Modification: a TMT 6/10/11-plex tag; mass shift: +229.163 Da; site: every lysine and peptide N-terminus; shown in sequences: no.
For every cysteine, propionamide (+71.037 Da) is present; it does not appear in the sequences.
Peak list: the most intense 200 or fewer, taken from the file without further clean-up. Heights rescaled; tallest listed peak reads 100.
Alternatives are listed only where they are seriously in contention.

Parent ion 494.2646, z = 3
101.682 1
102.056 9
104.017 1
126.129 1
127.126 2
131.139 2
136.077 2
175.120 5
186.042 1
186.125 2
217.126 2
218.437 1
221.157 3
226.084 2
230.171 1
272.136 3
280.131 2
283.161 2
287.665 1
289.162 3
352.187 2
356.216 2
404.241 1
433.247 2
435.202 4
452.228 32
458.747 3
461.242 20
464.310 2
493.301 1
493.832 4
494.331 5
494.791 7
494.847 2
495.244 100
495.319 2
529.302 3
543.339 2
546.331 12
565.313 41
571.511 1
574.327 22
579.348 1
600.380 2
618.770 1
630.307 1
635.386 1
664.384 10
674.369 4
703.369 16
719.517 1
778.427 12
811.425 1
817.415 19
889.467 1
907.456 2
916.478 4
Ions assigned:
ion	m/z
Imm-E	102.056
reporter	126.129
reporter	127.126
reporter	131.139
Imm-Y	136.077
y1	175.120
intact tag	230.171
y2-NH3	272.136
y4^2	283.161
y2	289.162
a2	433.247
y3-NH3	435.202
y3	452.228
b2	461.242
a3	546.331
y4	565.313
b3	574.327
y5	664.384
b4	703.369
y6	778.427
b5	817.415
y7-H2O	889.467
b6	916.478
Interpretation: GCIENVIYNR (near certain, 99%)
PTMs: only the fixed ones
Formula: C61[13C]4H106N17[15N]O19S
Calculated monoisotopic mass: 1479.7707 Da
Precursor error: +0.9 ppm
Backbone bonds with an ion: 8 of 9
Protein match: Contactin-associated protein 1 (Cntnap1, O54991)
Location: 323-332
Organism: Mus musculus
Precursor neutral mass: 1479.772 Da
Stretches of unproven order: G1-C2

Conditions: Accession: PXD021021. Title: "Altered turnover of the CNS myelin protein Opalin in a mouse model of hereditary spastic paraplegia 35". The sample was prepared from Mus musculus. Recorded for this sample: material: brain myelin; mixed conditions: wild type and FA2H knockout at 6, 13 and 17 months. Proteolysis: trypsin. Instrument used: LTQ Orbitrap Velos. Fragment m/z values are singly charged equivalents where a charge could be assigned, and as recorded otherwise.